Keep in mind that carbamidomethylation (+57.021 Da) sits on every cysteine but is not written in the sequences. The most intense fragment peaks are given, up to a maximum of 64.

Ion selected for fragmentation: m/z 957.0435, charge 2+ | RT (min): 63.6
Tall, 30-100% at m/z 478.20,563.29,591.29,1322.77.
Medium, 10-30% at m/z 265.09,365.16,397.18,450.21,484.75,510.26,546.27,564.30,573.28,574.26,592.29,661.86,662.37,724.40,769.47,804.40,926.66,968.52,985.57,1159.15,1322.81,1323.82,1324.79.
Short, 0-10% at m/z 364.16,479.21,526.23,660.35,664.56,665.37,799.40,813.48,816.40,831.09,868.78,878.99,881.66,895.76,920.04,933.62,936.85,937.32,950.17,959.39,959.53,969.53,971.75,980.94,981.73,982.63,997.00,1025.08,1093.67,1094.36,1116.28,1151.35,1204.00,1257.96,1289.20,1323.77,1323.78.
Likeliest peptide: TYVNLPGAILFTIIYSK [high]
Formula: C93H145N19O24 | Theoretical neutral mass: 1912.0710 Da | Mass error: +0.8 ppm | Intensity explained: 48% | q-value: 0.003 | Order not fixed by the main ion series: T1-Y2, P6-A8, I9-F11, T12-I13, Y15-K17
Explained peaks:
265.09	b2
364.16	b3
397.18	y3
450.21	a4
478.20	b4
479.21	b4 M+1
510.26	y4
563.29	a5
573.28	b5-H2O
574.26	b5-NH3
591.29	b5
592.29	b5 M+1
660.35	a6
661.86	y12++
724.40	y6
799.40	b8-NH3
816.40	b8
1322.77	y12

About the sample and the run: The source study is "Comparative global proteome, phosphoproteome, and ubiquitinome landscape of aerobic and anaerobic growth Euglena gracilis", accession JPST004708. The sample was taken from Euglena gracilis. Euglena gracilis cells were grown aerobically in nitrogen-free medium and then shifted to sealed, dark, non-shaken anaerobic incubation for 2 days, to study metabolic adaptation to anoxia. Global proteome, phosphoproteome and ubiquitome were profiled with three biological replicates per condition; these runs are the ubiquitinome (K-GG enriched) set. Sample conditions: strain: NIES-48; material: cells; treatment: anaerobic (sealed, dark, no shaking, 2 days); medium: nitrogen-free modified Cramer-Myers medium pH 3.5; extract: K-epsilon-GG ubiquitin remnant peptide enrichment; method: timsTOF HT, 60 min gradient, DDA. Proteins were proteolysed with trypsin. The fragment scans are low resolution (about ±0.5 m/z).